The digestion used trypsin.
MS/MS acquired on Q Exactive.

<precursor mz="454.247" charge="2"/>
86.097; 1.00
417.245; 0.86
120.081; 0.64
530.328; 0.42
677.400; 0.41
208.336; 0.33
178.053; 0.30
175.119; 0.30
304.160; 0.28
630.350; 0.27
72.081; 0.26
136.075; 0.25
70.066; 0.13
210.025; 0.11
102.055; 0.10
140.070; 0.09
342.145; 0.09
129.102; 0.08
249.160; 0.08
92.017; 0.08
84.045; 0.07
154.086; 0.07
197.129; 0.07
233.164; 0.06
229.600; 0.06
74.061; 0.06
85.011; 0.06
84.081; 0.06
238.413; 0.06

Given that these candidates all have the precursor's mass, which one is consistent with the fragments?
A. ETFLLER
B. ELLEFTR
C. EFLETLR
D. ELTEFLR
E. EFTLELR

Best fit: A

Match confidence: 99%
Fragment assignments:
Imm-L/I	86.097
y3	417.245
Imm-F	120.081
y4	530.328
y5	677.400
y1	175.119
y2	304.160
a1	102.055
Imm-E-H2O	84.045
Imm-T	74.061